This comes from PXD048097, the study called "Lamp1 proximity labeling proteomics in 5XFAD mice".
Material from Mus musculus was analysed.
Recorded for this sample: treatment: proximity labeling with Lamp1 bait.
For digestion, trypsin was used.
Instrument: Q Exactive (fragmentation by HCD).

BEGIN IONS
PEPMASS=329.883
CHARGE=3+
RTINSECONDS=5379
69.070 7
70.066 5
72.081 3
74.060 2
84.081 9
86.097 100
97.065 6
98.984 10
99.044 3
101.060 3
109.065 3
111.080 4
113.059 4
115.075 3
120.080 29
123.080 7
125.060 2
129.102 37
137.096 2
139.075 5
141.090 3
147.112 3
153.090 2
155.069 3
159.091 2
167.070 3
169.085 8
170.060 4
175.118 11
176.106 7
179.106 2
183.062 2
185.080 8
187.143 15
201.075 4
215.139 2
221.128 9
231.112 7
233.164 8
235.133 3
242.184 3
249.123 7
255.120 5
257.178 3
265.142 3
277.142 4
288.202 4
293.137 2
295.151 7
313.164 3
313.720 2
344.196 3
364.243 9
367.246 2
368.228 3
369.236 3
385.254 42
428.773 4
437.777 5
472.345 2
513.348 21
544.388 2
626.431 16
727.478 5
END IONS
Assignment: IFTLKPLR
Assignment confidence: 0.99
PTMs: none
Molecular formula: C48H82N12O10
Theoretical neutral mass: 986.6277 Da
Bonds covered: 7 of 7
Residues the ladder does not order: none
What each peak is:
imm(P) 70.066
imm(T) 74.060
imm(K-NH3) 84.081
imm(L/I) 86.097
imm(F) 120.080
y1+ 175.118
internal TL-CO 187.143
internal TL 215.139
internal FT-CO 221.128
internal FT-H2O 231.112
a2+ 233.164
internal LK 242.184
internal FT 249.123
y4++ 257.178
y2+ 288.202
y5++ 313.720
b3-H2O+ 344.196
y6++ 364.243
y3-H2O+ 367.246
y3-NH3+ 368.228
y3+ 385.254
y7-H2O++ 428.773
y7++ 437.777
y4+ 513.348
y5+ 626.431
y6+ 727.478